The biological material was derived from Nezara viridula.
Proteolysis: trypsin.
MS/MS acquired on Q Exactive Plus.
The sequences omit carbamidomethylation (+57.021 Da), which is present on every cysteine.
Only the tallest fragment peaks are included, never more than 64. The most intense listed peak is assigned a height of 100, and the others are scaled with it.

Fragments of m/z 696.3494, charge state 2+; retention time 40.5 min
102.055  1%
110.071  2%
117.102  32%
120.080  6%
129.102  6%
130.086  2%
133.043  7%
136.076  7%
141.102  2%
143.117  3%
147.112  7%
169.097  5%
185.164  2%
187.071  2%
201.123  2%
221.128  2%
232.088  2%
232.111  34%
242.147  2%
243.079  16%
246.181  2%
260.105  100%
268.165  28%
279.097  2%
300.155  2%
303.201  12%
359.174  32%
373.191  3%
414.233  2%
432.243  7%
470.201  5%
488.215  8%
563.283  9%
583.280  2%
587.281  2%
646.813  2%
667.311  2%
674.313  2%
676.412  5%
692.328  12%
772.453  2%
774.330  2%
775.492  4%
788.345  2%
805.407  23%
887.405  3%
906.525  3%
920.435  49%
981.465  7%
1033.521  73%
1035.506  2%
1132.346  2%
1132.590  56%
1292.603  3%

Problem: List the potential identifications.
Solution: VCVLDIEMEGVK [confident]

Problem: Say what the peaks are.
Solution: y1 (147.112); y2 (246.181); y3 (303.201); y4 (432.243); y5 (563.283); y6 (692.328); y7 (805.407); y8 (920.435); y9 (1033.521); y10 (1132.590); y11++ (646.813); b2 (260.105); b3 (359.174); b5 (587.281); y1-H2O (129.102); y1-NH3 (130.086); y4-H2O (414.233); y6-H2O (674.313); a2 (232.111); int EG (187.071); int CVL (373.191); int CVLD (488.215); imm(E) (102.055); imm(C(cam)) (133.043)

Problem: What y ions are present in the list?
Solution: y1, y2, y3, y4, y5, y6, y7, y8, y9, y10 and y11.

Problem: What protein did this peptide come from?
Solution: guanylate kinase (NEZAVI_LOCUS8004, A0A9P0HAD3), residues 104 to 115.

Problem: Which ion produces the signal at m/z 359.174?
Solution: The peak at m/z 359.174 is the ion b3, which here means the first 3 residues (VCV), charge 1+.